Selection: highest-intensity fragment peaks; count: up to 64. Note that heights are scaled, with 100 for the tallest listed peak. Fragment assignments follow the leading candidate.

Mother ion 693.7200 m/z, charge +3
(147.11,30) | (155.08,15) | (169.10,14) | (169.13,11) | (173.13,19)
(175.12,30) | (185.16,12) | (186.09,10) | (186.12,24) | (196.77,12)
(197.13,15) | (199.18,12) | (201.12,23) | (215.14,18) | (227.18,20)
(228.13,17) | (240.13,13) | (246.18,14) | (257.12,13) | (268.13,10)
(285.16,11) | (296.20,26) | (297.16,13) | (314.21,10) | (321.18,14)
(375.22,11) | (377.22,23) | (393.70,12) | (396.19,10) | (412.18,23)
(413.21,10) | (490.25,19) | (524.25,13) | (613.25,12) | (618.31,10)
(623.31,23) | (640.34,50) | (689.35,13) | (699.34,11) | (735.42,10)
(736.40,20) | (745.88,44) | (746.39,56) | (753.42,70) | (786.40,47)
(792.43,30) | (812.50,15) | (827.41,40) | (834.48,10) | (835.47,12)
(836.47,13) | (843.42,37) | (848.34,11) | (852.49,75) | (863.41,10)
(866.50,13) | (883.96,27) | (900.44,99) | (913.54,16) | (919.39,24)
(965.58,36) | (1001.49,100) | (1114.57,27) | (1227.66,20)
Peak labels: 147.11 = y1, 246.18 = y2, 375.22 = y3, 490.25 = y4, 618.31 = y5, 689.35 = y6, 786.40 = y7, 393.70 = y7++, 843.42 = y8, 900.44 = y9, 1001.49 = y10, 1114.57 = y11, 1227.66 = y12, 186.09 = b2, 285.16 = b3, 413.21 = b4, 640.34 = b6, 753.42 = b7, 852.49 = b8, 965.58 = b9, 268.13 = b3-NH3, 396.19 = b4-NH3, 524.25 = b5-NH3, 623.31 = b6-NH3, 735.42 = b7-H2O, 736.40 = b7-NH3, 834.48 = b8-H2O, 835.47 = b8-NH3, 155.08 = int. GP, 169.10 = int. PA, 197.13 = int. IT-H2O, 199.18 = int. LI-CO, 215.14 = int. IT, 227.18 = int. LI, 228.13 = int. VQ, 257.12 = int. QQ, 297.16 = int. PAQ, 412.18 = int. PAQD
Putative IDs:
* QGVQQVLVLITGGPAQDEVK (confidence 0.99)
Modifications: none
Calculated monoisotopic mass: 2078.1372 Da
Explained intensity: 64%
Backbone bonds with an ion: 17 of 19
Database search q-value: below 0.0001

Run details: Taxon: Dicentrarchus labrax. Conditions of this sample: material: liver; time: 85 days of feeding. Digestion enzyme: trypsin. Spectra were acquired on Q Exactive.